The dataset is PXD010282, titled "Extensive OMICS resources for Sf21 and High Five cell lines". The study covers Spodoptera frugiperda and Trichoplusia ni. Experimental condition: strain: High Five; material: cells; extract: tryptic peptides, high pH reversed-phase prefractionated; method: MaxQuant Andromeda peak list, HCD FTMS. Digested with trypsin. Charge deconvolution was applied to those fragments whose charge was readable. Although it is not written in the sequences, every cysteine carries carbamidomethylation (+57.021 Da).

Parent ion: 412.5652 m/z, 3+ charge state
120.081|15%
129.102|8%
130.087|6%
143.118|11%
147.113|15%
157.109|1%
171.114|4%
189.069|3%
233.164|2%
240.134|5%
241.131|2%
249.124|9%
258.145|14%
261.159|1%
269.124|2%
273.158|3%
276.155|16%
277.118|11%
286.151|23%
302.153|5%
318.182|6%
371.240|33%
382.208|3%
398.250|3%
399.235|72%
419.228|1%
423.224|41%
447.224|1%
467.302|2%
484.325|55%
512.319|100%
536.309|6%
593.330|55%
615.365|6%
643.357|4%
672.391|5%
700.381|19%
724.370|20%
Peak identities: y1+ = 147.113, y2+ = 276.155, y3+ = 423.224, y4+ = 536.309, y5+ = 593.330, y6+ = 724.370, y7++ = 419.228, b2+ = 286.151, b3+ = 399.235, b4+ = 512.319, b5+ = 643.357, b6+ = 700.381, y1-H2O+ = 129.102, y1-NH3+ = 130.087, y2-H2O+ = 258.145, b2-NH3+ = 269.124, b3-NH3+ = 382.208, a3+ = 371.240, a4+ = 484.325, a5+ = 615.365, a6+ = 672.391, internal-GI-CO = 143.118, internal-GI = 171.114, internal-MG = 189.069, internal-IF-CO = 233.164, internal-FE-CO = 249.124, internal-IF = 261.159, internal-FE = 277.118, internal-LMG = 302.153, internal-GIF = 318.182, internal-GIFE = 447.224, imm F = 120.081
Top hit: RELLMGIFEK [almost certain, 99%]
Modifications: none | Formula: C56H94N14O15S | Calculated monoisotopic mass: 1234.6744 Da | Precursor error: -0.5 ppm | Matched intensity: 97% | Precursor neutral mass: 1234.674 Da | Residues whose order the peaks leave open: R1-E2